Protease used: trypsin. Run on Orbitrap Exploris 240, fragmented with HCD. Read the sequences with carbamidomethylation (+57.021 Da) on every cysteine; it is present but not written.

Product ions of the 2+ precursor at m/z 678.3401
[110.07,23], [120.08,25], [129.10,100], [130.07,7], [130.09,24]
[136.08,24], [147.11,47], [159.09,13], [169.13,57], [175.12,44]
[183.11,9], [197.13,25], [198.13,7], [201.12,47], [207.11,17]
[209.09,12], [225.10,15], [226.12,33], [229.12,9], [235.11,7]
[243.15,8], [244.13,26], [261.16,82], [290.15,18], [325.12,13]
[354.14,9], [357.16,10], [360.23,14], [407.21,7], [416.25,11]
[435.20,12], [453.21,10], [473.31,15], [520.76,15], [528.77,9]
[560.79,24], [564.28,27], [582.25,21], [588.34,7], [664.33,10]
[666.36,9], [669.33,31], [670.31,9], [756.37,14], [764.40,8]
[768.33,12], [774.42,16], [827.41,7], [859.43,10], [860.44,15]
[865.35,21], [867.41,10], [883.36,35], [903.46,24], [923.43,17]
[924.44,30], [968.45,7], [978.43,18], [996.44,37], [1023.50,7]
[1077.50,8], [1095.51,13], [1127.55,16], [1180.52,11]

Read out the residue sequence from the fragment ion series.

Precursor: m/z 678.3401; charge: 2+; neutral mass: 1354.666 Da.

Take water plus a proton (19.018) as the start and read the y series from the C-terminus:
y1 147.11: +128.09 = K
y2 261.16: +114.05 = N
y3 360.23: +99.07 = V
y4 473.31: +113.08 = L/I
y5 588.34: +115.03 = D
y6 774.42: +186.08 = W
y7 903.46: +129.04 = E
y9 1127.55: +224.09 = a gap, perhaps H + S
Remainder from the last y ion to MH+: 228.12 = a gap, perhaps D + L/I, or E + V

b series, read from the N-terminus, beginning at a proton (1.007):
b2 229.12: +228.11 = a gap, perhaps D + L/I, or E + V, or M + P
b4 453.21: +224.09 = a gap, perhaps H + S
b5 582.25: +129.04 = E
b6 768.33: +186.08 = W
b7 883.36: +115.03 = D
b8 996.44: +113.08 = L/I
b9 1095.51: +99.07 = V
(MH+ - H2O) less the final b ion: 242.15 = a gap, perhaps K + N

Combined: [228.11][224.09]EWDLVNK. These steps give only the mass of each gap. L = Leu or Ile.

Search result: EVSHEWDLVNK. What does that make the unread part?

EV weighs 228.111, for the gap of 228.11.
SH weighs 224.091, for the gap of 224.09.
Peptide mass: 1354.652 Da (calculated).

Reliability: secure
Fragment assignments: 110.07 is imm H, 129.10 is y1-H2O, 130.09 is y1-NH3, 147.11 is y1, 159.09 is imm W, 201.12 is a2, 225.10 is int(SH), 229.12 is b2, 243.15 is y2-H2O, 244.13 is y2-NH3, 261.16 is y2, 354.14 is int(SHE), 360.23 is y3, 435.20 is b4-H2O, 453.21 is b4, 473.31 is y4, 520.76 is y8++, 564.28 is y9++, 582.25 is b5, 588.34 is y5, 669.33 is p-H2O++, 768.33 is b6, 774.42 is y6, 865.35 is b7-H2O, 883.36 is b7, 903.46 is y7, 968.45 is a8, 978.43 is b8-H2O, 996.44 is b8, 1077.50 is b9-H2O, 1095.51 is b9, 1127.55 is y9